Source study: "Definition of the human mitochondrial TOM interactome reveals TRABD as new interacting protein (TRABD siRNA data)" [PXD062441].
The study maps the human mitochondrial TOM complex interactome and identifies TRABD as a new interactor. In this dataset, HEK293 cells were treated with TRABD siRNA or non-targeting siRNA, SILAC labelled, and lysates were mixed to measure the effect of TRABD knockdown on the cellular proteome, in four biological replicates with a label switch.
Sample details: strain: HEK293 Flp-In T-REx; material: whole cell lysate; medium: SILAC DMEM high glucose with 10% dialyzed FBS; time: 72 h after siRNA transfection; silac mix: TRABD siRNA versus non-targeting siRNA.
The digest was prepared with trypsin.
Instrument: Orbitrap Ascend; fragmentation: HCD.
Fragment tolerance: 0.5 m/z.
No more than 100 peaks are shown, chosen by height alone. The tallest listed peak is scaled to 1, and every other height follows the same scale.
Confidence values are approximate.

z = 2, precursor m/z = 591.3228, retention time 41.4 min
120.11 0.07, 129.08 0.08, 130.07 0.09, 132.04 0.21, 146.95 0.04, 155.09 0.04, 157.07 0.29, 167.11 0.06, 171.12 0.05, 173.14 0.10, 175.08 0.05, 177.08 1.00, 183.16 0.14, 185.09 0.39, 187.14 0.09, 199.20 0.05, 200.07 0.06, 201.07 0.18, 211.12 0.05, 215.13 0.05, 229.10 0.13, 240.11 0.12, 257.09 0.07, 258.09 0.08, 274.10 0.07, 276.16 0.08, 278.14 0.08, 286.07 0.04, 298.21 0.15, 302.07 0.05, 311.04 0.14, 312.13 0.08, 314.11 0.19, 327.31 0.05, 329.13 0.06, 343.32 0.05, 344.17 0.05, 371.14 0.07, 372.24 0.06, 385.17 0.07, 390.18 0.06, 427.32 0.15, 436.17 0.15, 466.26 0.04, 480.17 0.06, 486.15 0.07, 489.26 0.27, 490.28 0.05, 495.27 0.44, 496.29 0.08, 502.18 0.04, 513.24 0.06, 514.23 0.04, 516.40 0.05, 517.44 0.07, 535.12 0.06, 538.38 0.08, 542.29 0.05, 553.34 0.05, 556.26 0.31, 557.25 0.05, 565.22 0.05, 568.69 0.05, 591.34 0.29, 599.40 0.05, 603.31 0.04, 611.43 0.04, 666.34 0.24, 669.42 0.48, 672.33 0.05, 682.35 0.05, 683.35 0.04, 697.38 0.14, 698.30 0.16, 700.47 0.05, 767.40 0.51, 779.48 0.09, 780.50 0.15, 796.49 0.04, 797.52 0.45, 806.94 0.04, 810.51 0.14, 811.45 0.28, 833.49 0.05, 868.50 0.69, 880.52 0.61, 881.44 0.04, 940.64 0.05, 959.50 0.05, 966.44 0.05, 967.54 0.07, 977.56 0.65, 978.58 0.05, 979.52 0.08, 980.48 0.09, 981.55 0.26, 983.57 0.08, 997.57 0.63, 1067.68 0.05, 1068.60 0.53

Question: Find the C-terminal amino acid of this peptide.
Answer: Arginine, R.

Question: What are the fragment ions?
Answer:
a2 157.07
y1 or b2 185.09
y2 298.21
b3 314.11
b4 385.17
y3 427.32
b5-H2O 495.27
b5 513.24
y4-H2O 538.38
y4 556.26
y4 13C 557.25
y5 669.42
y6-H2O 779.48
y6-NH3 780.50
y6 797.52
y7 868.50
b9-NH3 or y8-NH3 980.48
y8 997.57
y9 1068.60

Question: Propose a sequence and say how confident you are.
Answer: LAEAQIEELR[Label:13C(6)15N(4)]
Probability: 0.99
Lower-ranked matches: none

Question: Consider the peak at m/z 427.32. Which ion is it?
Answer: m/z 427.32, ion y3, the last 3 residues (ELR), charge 1+.

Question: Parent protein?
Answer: Diablo IAP-binding mitochondrial protein (DIABLO, Q9NR28), residues 208 to 217.

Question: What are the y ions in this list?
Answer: y2, y3, y4, y5, y6, y7, y8 and y9.